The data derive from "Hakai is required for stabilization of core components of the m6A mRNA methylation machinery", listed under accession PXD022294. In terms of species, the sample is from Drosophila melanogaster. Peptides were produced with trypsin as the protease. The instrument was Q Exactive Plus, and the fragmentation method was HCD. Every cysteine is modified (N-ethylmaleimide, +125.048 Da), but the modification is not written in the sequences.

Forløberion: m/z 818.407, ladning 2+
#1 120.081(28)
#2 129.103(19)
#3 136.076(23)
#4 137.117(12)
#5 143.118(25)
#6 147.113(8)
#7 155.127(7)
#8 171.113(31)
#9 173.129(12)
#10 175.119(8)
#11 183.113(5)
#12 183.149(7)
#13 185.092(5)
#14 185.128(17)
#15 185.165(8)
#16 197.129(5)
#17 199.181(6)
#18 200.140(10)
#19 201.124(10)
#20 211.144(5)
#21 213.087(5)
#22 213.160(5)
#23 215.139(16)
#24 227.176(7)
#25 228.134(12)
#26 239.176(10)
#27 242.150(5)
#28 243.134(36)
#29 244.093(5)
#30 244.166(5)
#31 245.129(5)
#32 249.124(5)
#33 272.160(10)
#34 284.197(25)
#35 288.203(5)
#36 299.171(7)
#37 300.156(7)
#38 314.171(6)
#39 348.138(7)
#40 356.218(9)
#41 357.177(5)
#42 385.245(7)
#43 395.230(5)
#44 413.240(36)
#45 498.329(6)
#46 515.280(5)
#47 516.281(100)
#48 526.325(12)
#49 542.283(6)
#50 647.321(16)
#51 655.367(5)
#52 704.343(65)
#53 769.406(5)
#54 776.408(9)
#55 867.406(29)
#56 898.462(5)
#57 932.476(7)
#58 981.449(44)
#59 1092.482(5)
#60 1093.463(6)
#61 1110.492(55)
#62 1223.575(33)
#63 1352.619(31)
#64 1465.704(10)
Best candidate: AVIELENYGMPFSR[Label:13C(6)15N(4)]
Conf.: 0.99
Mods: a heavy SILAC label on R14
Formula: C67[13C]6H112N14[15N]4O22S
Bond coverage: 11 of 13
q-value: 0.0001
Species: Drosophila melanogaster
Stretches of unproven order: A1-V2, P11-F12
Ion assignments: 120.081 Imm-F; 136.076 Imm-Y; 143.118 a_2; 171.113 b_2; 185.128 y_1; 185.165 internal VI-CO; 213.160 internal VI; 215.139 internal IE-CO; 243.134 internal IE; 244.093 internal EN; 245.129 internal PF; 272.160 y_2; 284.197 b_3; 356.218 internal IEL; 357.177 internal LEN; 385.245 a_4; 395.230 b_4-H2O; 413.240 b_4; 498.329 a_5; 516.281 y_4; 526.325 b_5; 647.321 y_5; 655.367 b_6; 704.343 y_6; 769.406 b_7; 867.406 y_7; 932.476 b_8; 981.449 y_8; 1092.482 y_9-H2O; 1093.463 y_9-NH3; 1110.492 y_9; 1223.575 y_10; 1352.619 y_11; 1465.704 y_12